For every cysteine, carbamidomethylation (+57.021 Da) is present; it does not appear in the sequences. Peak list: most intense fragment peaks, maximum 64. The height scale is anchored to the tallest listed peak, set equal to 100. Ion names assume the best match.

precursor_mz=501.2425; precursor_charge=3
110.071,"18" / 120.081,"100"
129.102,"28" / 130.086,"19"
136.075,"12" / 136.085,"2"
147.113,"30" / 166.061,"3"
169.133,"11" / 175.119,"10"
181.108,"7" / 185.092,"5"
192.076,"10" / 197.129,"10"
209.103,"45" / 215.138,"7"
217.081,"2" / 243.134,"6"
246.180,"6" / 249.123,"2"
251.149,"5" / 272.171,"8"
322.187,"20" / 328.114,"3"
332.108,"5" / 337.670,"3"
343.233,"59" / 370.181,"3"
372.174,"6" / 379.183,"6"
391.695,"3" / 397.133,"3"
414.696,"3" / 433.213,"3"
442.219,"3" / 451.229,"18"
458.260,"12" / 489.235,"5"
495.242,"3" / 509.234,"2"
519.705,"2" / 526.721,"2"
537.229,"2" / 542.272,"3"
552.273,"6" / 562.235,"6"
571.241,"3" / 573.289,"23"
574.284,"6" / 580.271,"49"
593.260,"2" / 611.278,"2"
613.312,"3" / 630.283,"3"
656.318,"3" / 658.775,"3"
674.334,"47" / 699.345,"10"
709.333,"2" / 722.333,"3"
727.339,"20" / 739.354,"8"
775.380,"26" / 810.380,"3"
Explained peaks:
mz,ion
147.113,y1
246.180,y2
343.233,y3
458.260,y4
573.289,y5
674.334,y6
337.670,y6++
775.380,y7
209.103,b2
322.187,b3
451.229,b4
580.271,b5
727.339,b6
414.696,b7++
129.102,y1-H2O
130.086,y1-NH3
656.318,y6-H2O
709.333,b6-H2O
810.380,b7-H2O
571.241,b10-H2O++
181.108,a2
552.273,a5
699.345,a6
495.242,p-H2O+++
169.133,PV-CO internal
197.129,PV internal
215.138,LE-CO internal
217.081,TD internal
243.134,LE internal
249.123,FT internal
251.149,HL internal
328.114,DDP internal
332.108,TDD internal
372.174,LEE internal
509.234,HLEE internal
110.071,imm. H
120.081,imm. F
First choice: AHLEEFTTDDPVK
Reliability: 0.99
Competing matches: none close
Elemental formula: C66H100N16O24 | Precursor error: -2.6 ppm | Matched intensity: 84% | Bond coverage: 11 of 12 | Neutral mass: 1500.706 Da | Order taken from the database: A1-H2

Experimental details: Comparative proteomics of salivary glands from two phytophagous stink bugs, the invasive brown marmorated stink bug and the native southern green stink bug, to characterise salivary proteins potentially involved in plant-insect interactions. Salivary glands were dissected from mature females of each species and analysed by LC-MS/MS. Recorded for this sample: material: salivary glands (mature females); extract: soluble protein, trypsin digest. Cleaved with trypsin. Instrument = Q Exactive Plus.